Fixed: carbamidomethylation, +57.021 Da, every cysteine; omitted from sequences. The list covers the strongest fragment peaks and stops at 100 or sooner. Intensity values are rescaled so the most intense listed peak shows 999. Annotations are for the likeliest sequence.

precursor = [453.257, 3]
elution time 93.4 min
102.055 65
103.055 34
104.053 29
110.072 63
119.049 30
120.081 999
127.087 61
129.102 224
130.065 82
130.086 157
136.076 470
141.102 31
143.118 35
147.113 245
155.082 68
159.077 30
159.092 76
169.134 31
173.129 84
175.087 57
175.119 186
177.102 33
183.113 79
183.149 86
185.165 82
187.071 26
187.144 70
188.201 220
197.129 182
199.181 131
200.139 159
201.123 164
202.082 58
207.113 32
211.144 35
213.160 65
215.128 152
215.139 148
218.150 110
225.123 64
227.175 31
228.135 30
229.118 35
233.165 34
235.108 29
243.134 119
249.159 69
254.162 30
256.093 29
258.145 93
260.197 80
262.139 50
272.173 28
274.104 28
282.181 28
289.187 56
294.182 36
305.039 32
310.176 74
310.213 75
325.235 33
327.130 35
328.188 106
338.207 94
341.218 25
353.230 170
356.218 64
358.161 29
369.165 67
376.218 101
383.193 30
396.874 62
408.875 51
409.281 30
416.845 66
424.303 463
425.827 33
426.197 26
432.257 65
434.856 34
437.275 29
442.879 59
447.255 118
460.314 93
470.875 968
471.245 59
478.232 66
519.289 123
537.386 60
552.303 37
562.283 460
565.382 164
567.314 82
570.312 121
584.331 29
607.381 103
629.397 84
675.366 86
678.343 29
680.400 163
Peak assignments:
147.11  y1 +K
218.15  y2 +A
289.19  y3 +A
376.22  y4 +S
447.26  y5 +A
562.28  y6 +D
675.37  y7 +I
243.13  b2 +EL
356.22  b3 +L
570.31  b5 +VD
129.10  y1-H2O
130.09  y1-NH3
200.14  y2-H2O
201.12  y2-NH3
215.13  y5-H2O 2+
225.12  b2-H2O
338.21  b3-H2O
437.28  b4-H2O
552.30  b5-H2O
102.06  a1
215.14  a2
256.09  int. DAS-H2O
274.10  int. DAS
328.19  int. LVD
Best match: ELLVDLIDASAAK [99%]
Elemental formula: C60H104N14O21
Monoisotopic mass: 1356.7500 Da
Explained intensity: 28%
Backbone bonds with an ion: 10 of 12
Species: Homo sapiens
Measured neutral mass: 1356.749 Da
Residues the ladder does not order: E1-L2, V4-D5

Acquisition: Source species: Homo sapiens. Experimental condition: material: bladder tissue; method: LC-MS/MS, Q Exactive HF. The digest was prepared with trypsin. Fragmentation technique: HCD.